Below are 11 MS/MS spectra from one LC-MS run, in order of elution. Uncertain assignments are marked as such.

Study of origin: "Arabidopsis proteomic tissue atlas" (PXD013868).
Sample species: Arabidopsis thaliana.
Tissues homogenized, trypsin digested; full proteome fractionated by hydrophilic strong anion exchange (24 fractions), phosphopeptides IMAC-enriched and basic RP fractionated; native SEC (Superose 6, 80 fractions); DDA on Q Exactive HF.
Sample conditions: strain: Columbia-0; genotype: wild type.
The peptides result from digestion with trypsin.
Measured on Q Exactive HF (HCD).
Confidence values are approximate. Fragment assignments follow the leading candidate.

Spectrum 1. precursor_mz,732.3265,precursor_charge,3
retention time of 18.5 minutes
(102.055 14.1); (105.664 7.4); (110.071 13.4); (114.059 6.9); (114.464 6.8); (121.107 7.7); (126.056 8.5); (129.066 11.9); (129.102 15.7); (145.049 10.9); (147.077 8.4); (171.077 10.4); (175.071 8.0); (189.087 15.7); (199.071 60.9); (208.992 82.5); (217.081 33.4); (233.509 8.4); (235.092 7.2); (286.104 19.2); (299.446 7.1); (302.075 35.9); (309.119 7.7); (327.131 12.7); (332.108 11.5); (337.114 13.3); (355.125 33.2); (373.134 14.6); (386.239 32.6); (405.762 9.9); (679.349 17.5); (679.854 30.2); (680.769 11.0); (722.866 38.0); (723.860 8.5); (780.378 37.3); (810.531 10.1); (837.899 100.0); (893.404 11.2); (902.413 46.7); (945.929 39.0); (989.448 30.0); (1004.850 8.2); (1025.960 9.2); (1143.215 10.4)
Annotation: y16 2+ at 837.899, b2-H2O at 199.071, y17 2+ at 902.413, y18 2+ at 945.929, y14 2+ at 722.866, y15 2+ at 780.378, b2 at 217.081, y4 at 386.239, y13 2+ isotope at 679.854, y19 2+ at 989.448, b3-H2O at 286.104, y13 2+ at 679.349, y1-H2O at 129.102, a2 at 189.087, b4-H2O at 373.134, a1 at 102.055, int(SED) at 332.108, y17-H2O 2+ at 893.404, y8 2+ at 405.762, int(SS-CO) at 147.077, int(SS) at 175.071
Assignment: ESSSEDDSSSEDEPAKKPAAK with an M+1 precursor
How sure: 90%
Competing matches: nothing close
Elemental formula: C87H140N24O42; Share of listed intensity explained: 63%; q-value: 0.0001

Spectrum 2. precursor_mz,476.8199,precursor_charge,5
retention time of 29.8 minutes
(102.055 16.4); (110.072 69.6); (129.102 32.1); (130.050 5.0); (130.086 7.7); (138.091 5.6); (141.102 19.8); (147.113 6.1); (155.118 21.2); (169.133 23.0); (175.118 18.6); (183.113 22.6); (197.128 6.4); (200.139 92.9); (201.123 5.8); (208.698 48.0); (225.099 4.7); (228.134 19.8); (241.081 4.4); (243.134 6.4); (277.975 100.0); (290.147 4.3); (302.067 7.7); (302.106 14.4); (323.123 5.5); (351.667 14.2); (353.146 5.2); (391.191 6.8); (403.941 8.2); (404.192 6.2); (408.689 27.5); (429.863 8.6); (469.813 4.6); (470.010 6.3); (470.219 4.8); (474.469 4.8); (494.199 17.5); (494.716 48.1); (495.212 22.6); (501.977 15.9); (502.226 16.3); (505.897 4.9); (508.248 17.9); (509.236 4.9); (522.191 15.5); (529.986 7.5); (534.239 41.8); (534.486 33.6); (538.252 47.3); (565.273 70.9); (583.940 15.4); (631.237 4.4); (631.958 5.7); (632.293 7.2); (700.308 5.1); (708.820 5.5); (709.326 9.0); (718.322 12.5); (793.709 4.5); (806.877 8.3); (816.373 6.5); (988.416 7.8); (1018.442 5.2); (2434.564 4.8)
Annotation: a2 at 200.139, y5 at 565.273, imm. H at 110.072, y10 2+ at 494.716, y16 3+ at 538.252, y8 2+ at 408.689, int(PV-CO) at 169.133, b2 at 228.134, y1 at 175.118, y4 at 508.248, imm. E at 102.055, y17 3+ at 583.940, y6 2+ at 351.667, y14 2+ isotope at 709.326, y13 3+ at 429.863, y16 2+ at 806.877, y10 at 988.416, b12 2+ at 632.293, y8 at 816.373, int(PV) at 197.128, int(LE) at 243.134, y19 3+ at 631.958, y14 2+ at 708.820, y14-NH3 2+ at 700.308, y15 3+ at 505.897, int(SH) at 225.099
Assignment: NLEEGSHPVENGKGDGGHGGFER with an M+1 precursor
How sure: 99%
Competing matches: nothing close
Elemental formula: C98H147N33O37; Share of listed intensity explained: 50%; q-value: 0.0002

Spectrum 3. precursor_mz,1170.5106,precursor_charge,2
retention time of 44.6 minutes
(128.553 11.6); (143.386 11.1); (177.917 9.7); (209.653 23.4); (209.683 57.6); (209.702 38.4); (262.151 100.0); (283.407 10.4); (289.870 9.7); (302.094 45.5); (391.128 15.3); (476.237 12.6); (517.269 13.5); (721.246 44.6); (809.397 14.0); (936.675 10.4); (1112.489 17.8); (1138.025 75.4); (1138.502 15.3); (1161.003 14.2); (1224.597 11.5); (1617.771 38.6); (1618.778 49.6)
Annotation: y2 at 262.151, y16 isotope at 1618.778, b7 at 721.246, y16 at 1617.771, b4 at 391.128, prec-NH3 2+ at 1161.003, y16 2+ at 809.397
Assignment: DM[+15.9949]GASQDPSGGVSAAEKEEVDSR with an M+2 precursor
How sure: 60%
Competing matches: nothing close

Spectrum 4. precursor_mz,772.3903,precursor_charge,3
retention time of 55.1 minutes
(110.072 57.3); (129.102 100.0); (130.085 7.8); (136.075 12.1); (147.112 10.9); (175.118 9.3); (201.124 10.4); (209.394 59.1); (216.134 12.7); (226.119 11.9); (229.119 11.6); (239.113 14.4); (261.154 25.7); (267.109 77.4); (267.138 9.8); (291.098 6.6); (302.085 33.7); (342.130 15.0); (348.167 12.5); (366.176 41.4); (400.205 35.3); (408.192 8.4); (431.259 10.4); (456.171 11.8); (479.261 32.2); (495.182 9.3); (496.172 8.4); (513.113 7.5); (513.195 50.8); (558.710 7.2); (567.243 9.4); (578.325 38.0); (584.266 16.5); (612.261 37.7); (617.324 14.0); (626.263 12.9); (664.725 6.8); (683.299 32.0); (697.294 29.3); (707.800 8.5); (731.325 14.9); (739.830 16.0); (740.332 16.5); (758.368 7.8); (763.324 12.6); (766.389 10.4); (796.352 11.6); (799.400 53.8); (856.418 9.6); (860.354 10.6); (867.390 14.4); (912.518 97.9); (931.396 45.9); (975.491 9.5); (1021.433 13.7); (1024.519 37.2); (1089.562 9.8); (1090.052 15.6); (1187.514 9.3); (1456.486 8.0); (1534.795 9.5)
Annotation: y1-H2O at 129.102, y9 at 912.518, b2 at 267.109, imm. H at 110.072, b3 at 366.176, b5 at 578.325, y19 2+ at 1024.519, b4 at 479.261, y2 at 261.154, a2 at 239.113, y6 at 617.324, y4 2+ at 216.134, b3-H2O at 348.167, imm. Y at 136.075, y1 at 147.112, y4 at 431.259, b7 at 856.418, b10 at 1187.514, y1-NH3 at 130.085
Assignment: HEVIVYDDESSKPVVGEGLNK with an M+1 precursor
How sure: 99%
Competing matches: nothing close
Elemental formula: C101H160N26O36; Share of listed intensity explained: 46%; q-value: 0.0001

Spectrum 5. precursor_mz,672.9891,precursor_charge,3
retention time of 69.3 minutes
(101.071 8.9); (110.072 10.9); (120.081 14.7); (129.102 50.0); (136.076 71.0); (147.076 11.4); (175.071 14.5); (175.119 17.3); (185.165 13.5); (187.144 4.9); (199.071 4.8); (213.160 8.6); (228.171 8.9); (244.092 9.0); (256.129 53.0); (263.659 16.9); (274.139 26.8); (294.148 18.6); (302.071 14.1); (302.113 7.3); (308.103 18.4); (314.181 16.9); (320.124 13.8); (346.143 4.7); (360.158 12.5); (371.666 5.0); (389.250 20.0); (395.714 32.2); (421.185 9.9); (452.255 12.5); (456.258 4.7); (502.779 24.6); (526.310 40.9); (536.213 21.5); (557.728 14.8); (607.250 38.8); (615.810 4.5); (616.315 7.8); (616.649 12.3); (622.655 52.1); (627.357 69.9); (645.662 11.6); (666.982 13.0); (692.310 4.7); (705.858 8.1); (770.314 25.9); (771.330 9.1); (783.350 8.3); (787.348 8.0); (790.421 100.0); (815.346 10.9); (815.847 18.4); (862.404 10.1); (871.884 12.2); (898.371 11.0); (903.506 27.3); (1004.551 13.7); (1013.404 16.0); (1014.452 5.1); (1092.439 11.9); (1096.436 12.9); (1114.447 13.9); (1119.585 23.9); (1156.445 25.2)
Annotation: y6 at 790.421, imm. Y at 136.076, y5 at 627.357, y15 3+ at 622.655, y4 at 526.310, b5 at 607.250, y6 2+ at 395.714, y7 at 903.506, b6 at 770.314, y8 2+ at 502.779, y9 at 1119.585, b4 at 536.213, y3 at 389.250, b2 at 308.103, y1 at 175.119, y4 2+ at 263.659, y5 2+ at 314.181, b8 at 1013.404, b9 2+ at 557.728, b9 at 1114.447, y8 at 1004.551, prec-H2O 3+ at 666.982, b9-H2O at 1096.436, y7 2+ at 452.255, b7 at 898.371, imm. H at 110.072, b3 at 421.185, int(QD) at 244.092, imm. Q at 101.071, y11 2+ at 705.858, int(RIDA) at 456.258, y10-NH3 2+ at 615.810
Assignment: C[+47.9847]RIDAYQDTLYTHTLR
How sure: 90%
Competing matches: nothing close
Elemental formula: C85H133N25O30S; Error: +4.2 ppm; Share of listed intensity explained: 64%

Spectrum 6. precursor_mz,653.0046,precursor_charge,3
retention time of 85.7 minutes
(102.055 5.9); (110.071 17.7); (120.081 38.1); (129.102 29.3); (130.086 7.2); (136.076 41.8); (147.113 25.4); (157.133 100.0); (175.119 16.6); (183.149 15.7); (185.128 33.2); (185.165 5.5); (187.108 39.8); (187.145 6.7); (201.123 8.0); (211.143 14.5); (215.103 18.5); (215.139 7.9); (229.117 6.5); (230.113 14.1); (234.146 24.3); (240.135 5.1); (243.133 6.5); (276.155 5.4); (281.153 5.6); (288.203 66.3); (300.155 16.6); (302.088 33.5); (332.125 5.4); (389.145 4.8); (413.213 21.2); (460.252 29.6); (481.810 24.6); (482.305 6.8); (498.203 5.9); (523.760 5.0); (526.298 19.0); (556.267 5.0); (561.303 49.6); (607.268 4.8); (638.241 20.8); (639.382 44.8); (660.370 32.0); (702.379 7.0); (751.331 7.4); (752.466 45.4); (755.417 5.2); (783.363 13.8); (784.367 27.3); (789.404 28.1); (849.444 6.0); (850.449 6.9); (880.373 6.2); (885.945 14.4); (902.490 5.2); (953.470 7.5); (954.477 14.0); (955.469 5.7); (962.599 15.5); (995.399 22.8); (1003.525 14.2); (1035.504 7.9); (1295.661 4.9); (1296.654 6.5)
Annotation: y6 at 752.466, y5 at 639.382, y1-H2O at 129.102, y1 at 147.113, y8 2+ at 481.810, b8 at 995.399, y3 at 413.213, b5 at 638.241, y4 at 526.298, imm. H at 110.071, y8 at 962.599, b2 at 230.113, b6 at 751.331, y1-NH3 at 130.086, b7 at 880.373, imm. E at 102.055, b8 2+ at 498.203, y2 at 276.155
Assignment: TQKC[+47.9847]ELEDPLILIHEK
How sure: 90%
Competing matches: nothing close
Elemental formula: C84H141N21O30S; Error: +2.3 ppm; Share of listed intensity explained: 29%

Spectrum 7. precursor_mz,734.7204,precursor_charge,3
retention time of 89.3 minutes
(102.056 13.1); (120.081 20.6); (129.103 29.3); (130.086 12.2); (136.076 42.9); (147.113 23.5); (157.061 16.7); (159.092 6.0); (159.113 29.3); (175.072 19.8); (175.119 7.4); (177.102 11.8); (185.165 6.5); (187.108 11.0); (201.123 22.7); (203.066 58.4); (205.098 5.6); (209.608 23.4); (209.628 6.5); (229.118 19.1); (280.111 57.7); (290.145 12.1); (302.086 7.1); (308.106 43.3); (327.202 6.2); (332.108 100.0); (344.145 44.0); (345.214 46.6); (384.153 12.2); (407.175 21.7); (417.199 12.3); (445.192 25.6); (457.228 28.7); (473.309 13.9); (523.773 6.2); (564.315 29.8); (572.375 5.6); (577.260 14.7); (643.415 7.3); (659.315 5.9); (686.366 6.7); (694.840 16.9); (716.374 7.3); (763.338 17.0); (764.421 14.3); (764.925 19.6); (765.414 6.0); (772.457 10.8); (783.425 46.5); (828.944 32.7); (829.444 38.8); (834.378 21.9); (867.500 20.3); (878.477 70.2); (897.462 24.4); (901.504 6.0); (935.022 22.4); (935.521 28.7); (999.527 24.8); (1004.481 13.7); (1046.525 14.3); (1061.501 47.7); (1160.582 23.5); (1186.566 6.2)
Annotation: b3 at 332.108, y15 2+ at 878.477, b2 at 203.066, y3 at 345.214, y14 2+ isotope at 829.444, y14 2+ at 828.944, y1-H2O at 129.103, int(DEIV) at 457.228, y16 2+ isotope at 935.521, b4 at 445.192, y1 at 147.113, y16 2+ at 935.022, a2 at 175.072, y13 2+ isotope at 764.925, y13 2+ at 764.421, y4 at 473.309, imm. E at 102.056, a4 at 417.199, y1-NH3 at 130.086, y7 at 772.457, y6 at 643.415, b10 at 1186.566, y3-H2O at 327.202, y8 at 901.504, y5 at 572.375
Assignment: SDEIVEVREEIEEAVKPTK with an M+2 precursor
How sure: 99%
Competing matches: nothing close
Elemental formula: C94H158N24O36; Share of listed intensity explained: 46%; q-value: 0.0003

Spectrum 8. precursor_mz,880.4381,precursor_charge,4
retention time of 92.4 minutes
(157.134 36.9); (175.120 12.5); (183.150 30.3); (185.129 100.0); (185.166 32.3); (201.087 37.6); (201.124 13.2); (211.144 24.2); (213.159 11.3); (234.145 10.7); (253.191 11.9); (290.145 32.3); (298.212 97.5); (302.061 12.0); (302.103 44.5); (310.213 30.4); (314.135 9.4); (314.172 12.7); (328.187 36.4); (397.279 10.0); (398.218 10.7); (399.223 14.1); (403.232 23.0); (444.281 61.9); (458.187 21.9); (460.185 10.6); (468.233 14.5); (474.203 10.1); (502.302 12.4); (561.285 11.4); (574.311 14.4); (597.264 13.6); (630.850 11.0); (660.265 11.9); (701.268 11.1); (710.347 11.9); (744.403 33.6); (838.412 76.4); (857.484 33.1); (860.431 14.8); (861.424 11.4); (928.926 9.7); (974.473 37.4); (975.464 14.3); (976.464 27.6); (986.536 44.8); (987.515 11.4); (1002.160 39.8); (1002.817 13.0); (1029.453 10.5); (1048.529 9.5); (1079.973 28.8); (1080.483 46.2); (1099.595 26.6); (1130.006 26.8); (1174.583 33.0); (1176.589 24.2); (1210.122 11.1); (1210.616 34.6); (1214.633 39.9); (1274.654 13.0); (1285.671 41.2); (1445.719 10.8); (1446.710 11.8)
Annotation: b8 at 838.412, y4 at 444.281, y19 2+ isotope at 1080.483, y26 3+ at 974.473, y19 2+ at 1079.973, b9 2+ at 468.233, b11 2+ at 574.311, b6 at 597.264, b7 at 710.347, b12 2+ at 630.850, y2 at 234.145, y18 2+ at 1029.453, y16 2+ at 928.926, b10 at 1048.529
Assignment: GHSSIDLQPLVLVTSNENAM[+15.9949]SLDDKDYDPISK with an M+1 precursor
How sure: 85%
Competing matches: nothing close
Elemental formula: C150H241N39O56S; Share of listed intensity explained: 22%; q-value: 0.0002

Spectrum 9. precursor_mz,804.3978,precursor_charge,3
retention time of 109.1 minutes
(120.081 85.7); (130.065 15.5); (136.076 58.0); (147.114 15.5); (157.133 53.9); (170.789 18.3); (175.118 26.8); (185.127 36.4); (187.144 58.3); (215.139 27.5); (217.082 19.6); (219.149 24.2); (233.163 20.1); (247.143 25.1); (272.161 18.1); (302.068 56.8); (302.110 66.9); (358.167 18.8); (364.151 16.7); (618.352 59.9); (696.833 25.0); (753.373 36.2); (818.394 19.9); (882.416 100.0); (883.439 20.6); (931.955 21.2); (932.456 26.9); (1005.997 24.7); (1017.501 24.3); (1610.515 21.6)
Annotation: y16 2+ at 882.416, imm. F at 120.081, y6 at 618.352, int(LT-CO) at 187.144, imm. Y at 136.076, a2 at 157.133, b2 at 185.127, y14 2+ at 753.373, int(LT) at 215.139, y17 2+ isotope at 932.456, y1 at 175.118, int(FV) at 247.143, y13 2+ at 696.833, int(FV-CO) at 219.149, y17 2+ at 931.955, int(SE) at 217.082, b3 at 272.161
Assignment: LASEFVEEISC[+57.0215]GAYHVAALTSR with an M+1 precursor
How sure: 90%
Competing matches: nothing close
Elemental formula: C105H164N28O35S; Share of listed intensity explained: 67%; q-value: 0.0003

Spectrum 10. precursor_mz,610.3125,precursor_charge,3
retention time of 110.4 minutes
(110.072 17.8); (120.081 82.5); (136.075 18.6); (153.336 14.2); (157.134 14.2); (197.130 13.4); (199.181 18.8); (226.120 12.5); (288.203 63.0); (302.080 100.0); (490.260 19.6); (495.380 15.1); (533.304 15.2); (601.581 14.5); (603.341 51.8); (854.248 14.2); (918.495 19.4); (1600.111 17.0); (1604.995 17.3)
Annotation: imm. F at 120.081, y2 at 288.203, y5 at 603.341, y4 at 490.260, y8 at 918.495, imm. H at 110.072, int(PQ) at 226.120
Assignment: SHPQFEALDSILSDLR with an M+1 precursor
How sure: 90%
Competing matches: nothing close
Elemental formula: C80H126N22O27; Share of listed intensity explained: 49%; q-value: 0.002

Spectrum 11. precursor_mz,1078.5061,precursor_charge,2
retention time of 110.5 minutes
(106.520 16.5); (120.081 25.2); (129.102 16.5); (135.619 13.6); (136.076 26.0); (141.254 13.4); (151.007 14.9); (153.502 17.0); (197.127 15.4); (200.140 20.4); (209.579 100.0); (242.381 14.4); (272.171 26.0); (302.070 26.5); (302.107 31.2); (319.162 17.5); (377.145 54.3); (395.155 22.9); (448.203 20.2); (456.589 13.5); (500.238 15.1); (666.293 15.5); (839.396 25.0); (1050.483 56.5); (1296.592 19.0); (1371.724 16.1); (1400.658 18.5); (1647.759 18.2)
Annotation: y9 at 1050.483, b4-H2O at 377.145, imm. Y at 136.076, imm. F at 120.081, y7 at 839.396, b4 at 395.155, y4 at 448.203, y3 at 319.162, y1-H2O at 129.102
Assignment: SGYSITFSFNPNPFFEDGK with an M+2 precursor
How sure: 85%
Competing matches: nothing close
Elemental formula: C101H136N22O31; Share of listed intensity explained: 38%; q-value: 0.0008